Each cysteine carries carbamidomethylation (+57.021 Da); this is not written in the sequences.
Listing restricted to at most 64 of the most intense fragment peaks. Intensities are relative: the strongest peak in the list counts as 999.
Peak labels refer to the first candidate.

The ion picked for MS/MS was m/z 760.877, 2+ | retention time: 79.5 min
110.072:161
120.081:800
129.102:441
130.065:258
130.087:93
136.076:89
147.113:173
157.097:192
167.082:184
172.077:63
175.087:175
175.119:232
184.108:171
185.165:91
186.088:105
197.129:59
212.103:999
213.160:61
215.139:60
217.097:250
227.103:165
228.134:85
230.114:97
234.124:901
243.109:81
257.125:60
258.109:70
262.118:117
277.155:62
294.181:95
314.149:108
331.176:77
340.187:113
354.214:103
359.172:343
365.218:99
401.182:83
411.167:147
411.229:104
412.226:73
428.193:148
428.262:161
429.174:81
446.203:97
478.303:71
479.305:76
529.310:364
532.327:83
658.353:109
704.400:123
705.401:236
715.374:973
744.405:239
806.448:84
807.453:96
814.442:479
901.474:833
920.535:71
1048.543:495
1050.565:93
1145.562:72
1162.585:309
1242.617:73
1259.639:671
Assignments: y(1) (175.119), y(4) (428.262), y(5) (529.310), y(6) (658.353), y(7) (715.374), y(8) (814.442), y(9) (901.474), y(10) (1048.543), y(11) (1162.585), y(12) (1259.639), b(2) (262.118), b(3) (359.172), y(3)-NH3 (354.214), y(11)-NH3 (1145.562), y(12)-NH3 (1242.617), a(2) (234.124), a(3) (331.176), int. VG-CO (129.102), int. VG (157.097), int. PN-CO (184.108), int. PV (197.129), int. PN (212.103), int. PNFS (446.203), imm F (120.081)
Proposed peptides:
1. NFPNFSVGETGPVR, probability 99%
Theoretical neutral mass: 1519.7419 Da | Cleavages seen: 10 of 13 | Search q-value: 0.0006 | Termini: one end was not made by the enzyme | Residues whose order the peaks leave open: N1-F2, G11-V13

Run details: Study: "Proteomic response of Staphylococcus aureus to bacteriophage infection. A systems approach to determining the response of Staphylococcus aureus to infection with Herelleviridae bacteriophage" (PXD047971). The sample was prepared from Staphylococcus aureus. The sample: strain: SA191REV (sequence type 239); material: cells; medium: LB. Enzymatic digestion was performed using trypsin. These spectra were measured on Q Exactive HF.